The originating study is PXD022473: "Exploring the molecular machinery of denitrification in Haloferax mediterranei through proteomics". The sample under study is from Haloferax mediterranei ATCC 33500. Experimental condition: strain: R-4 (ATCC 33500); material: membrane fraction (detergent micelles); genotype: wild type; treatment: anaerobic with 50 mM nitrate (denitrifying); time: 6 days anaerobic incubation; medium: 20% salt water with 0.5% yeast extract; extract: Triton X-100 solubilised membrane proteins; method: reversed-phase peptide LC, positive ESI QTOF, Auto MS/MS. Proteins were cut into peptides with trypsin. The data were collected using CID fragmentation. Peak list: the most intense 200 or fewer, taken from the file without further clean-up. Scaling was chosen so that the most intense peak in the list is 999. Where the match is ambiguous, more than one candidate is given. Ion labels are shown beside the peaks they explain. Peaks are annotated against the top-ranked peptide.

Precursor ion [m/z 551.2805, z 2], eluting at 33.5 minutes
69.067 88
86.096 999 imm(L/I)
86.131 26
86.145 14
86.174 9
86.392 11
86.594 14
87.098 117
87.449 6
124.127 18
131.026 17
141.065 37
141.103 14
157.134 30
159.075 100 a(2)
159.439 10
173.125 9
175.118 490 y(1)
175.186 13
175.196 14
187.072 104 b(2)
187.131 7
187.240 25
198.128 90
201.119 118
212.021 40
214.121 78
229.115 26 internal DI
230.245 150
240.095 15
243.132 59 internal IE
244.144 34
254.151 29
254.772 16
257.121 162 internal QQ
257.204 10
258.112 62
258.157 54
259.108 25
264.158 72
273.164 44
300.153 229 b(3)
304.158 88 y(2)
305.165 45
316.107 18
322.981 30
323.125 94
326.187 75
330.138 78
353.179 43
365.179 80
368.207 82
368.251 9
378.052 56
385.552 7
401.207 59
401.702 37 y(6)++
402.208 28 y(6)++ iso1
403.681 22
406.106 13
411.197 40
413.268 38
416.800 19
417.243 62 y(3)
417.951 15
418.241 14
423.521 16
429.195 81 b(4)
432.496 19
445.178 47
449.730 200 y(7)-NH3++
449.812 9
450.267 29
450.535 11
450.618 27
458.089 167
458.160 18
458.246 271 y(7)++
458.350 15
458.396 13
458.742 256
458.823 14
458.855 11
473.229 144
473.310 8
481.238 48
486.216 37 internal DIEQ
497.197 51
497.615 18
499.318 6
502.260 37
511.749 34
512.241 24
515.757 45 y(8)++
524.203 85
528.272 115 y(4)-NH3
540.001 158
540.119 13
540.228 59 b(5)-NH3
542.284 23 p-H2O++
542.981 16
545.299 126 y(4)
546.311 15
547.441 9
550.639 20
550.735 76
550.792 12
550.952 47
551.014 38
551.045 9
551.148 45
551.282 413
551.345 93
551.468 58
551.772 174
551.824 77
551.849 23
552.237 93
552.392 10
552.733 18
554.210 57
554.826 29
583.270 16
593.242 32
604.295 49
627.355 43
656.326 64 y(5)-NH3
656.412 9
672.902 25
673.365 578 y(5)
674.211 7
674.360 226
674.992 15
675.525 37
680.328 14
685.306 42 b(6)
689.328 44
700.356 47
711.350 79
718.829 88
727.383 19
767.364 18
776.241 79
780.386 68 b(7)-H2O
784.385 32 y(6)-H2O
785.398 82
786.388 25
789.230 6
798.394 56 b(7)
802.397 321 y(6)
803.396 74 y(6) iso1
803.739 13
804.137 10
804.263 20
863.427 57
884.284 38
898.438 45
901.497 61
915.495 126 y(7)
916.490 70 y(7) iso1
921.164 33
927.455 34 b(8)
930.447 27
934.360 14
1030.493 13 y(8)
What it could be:
  ADIEQQIER | 0.99
Mods: none
Chemical formula: C45H76N14O18
Backbone bonds with an ion: 8 of 8
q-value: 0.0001
Protein match: A-type ATP synthase subunit E (atpE, I3R1C8)
Taxon: Haloferax mediterranei
Residues whose order the peaks leave open: none